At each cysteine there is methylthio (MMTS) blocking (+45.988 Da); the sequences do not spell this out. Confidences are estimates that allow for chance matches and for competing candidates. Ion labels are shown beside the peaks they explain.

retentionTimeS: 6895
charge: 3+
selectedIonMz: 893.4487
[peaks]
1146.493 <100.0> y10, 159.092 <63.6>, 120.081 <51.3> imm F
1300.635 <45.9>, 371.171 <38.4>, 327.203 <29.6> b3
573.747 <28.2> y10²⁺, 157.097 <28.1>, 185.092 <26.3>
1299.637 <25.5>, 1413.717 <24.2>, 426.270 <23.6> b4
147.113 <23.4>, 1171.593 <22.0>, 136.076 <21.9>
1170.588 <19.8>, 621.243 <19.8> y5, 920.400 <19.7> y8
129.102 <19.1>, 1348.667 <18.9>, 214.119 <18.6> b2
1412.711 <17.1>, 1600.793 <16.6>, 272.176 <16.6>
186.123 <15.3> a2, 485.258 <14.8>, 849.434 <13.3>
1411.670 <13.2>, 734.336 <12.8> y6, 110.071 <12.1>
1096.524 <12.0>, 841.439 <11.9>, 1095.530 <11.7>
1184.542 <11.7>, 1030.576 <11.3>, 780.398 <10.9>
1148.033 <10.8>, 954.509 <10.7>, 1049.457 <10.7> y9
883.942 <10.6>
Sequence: NVLVIGTTGSQTTFLPEGELPECAR
Confidence: 0.90
Modified residues: only the fixed ones
Formula: C115H188N30O39S2
Theoretical neutral mass: 2677.3091 Da
Precursor mass error: +5.6 ppm
Backbone bonds with an ion: 8 of 24
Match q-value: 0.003
Protein: DNA damage inducible 1 homolog 2 (Ddi2, A0A8I5Y0Y2)
Position in protein: 339-363
Organism: Rattus norvegicus
Measured neutral mass: 2677.324 Da

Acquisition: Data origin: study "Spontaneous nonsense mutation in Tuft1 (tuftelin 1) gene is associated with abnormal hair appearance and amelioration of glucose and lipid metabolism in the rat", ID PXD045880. Taxonomy: Rattus norvegicus. The sample: strain: BXH6 recombinant inbred; material: liver; genotype: Tuft1 nonsense mutant. Proteins were subjected to digestion with trypsin. Recorded with HCD fragmentation (instrument: Orbitrap Exploris 480).